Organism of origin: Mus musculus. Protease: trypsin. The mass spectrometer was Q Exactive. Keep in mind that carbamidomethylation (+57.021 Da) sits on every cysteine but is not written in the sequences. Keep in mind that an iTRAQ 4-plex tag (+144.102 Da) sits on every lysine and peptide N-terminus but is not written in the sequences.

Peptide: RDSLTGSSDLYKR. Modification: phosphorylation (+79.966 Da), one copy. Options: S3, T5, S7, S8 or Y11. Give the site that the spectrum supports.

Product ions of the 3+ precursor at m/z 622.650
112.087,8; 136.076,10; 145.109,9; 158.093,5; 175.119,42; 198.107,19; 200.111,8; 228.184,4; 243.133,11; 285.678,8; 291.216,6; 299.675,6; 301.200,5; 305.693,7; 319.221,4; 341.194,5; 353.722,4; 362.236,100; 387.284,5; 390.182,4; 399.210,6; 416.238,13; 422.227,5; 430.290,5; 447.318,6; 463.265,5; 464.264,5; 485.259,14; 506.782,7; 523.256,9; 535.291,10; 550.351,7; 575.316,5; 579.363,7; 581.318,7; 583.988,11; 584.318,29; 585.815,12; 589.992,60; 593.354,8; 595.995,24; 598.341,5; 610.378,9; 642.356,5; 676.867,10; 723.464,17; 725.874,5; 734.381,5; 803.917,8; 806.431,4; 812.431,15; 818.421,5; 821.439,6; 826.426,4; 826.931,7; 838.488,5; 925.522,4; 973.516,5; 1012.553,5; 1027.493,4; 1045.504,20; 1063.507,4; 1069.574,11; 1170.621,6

With the modification at S3, the peptide reads RDS(+79.97)LTGSSDLYKR. The fragment evidence, y9++ at 585.815, y10++ at 642.356 and y9+ at 1170.621, agrees with S3 but not with T5. There is a fit between y8++ at 535.291, y9++ at 585.815 and y8+ at 1069.574 and S3, and none between y8++ at 535.291, y9++ at 585.815 and y8+ at 1069.574 and S7. S3 fits y8++ at 535.291, y9++ at 585.815 and y8+ at 1069.574; the alternative, S8, fails to.

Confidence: almost certain, 99%
Peak labels:
112.09,imm(R-NH3)
136.08,imm(Y)
145.11,tag ion
158.09,y1-NH3+
175.12,y1+
200.11,b2-NH3++
243.13,b3-H3PO4++
299.68,b4-H3PO4++
305.69,y3++
353.72,y4-NH3++
362.24,y4++
390.18,b5-H2O++
399.21,b2-NH3+
416.24,b2+
422.23,b7-H3PO4++
430.29,y2-NH3+
447.32,y2+
463.27,y6++
485.26,b3-H3PO4+
506.78,y7++
523.26,b9-H3PO4++
535.29,y8++
585.82,y9++
589.99,precursor-H3PO4+++
593.35,y3-NH3+
598.34,b4-H3PO4+
610.38,y3+
642.36,y10++
676.87,y11-H3PO4++
723.46,y4+
734.38,y12-H3PO4++
838.49,y5+
925.52,y6+
1012.55,y7+
1045.50,b9-H3PO4+
1069.57,y8+
1170.62,y9+